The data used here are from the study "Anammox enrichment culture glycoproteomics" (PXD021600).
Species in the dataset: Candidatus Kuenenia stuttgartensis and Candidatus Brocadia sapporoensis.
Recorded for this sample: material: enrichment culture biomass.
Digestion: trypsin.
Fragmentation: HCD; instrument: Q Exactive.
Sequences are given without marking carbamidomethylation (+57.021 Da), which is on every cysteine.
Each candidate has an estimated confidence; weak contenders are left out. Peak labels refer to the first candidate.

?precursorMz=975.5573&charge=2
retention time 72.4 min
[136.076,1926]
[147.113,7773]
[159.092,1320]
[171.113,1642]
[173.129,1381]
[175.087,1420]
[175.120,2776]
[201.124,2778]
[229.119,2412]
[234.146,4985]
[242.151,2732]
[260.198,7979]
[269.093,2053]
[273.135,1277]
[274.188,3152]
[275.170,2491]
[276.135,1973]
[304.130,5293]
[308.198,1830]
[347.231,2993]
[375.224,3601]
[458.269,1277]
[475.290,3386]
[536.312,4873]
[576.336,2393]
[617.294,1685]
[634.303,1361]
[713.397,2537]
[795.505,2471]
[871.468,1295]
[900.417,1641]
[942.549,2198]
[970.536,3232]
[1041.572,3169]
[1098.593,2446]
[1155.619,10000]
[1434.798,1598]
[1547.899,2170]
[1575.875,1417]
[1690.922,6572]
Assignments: 147.113 = y1 +K, 260.198 = y2 +I, 375.224 = y3 +D, 795.505 = y7, 171.113 = b2 +GI, 713.397 = b7, 871.468 = b9 +TG, 970.536 = b10 +V, 1041.572 = b11 +A, 1098.593 = b12 +G, 1155.619 = b13 +G, 1575.875 = b17, 1690.922 = b18 +D, 1547.899 = a17, 173.129 = int. VT-CO, 201.124 = int. VT, 229.119 = int. ID, 308.198 = int. PPL, 536.312 = int. PPLID
Proposed peptide: GIRDTAVTGVAGGPPLIDIK - 99%
Mods: none
Chemical formula: C86H148N24O27
Calculated mass: 1949.0946 Da
Mass error: +2.8 ppm
Intensity explained: 58%
Taxon: Kuenenia stuttgartiensis
Observed mass: 1949.100 Da
Order taken from the database: G1-I2, R3-V7, T8-G9, P14-I17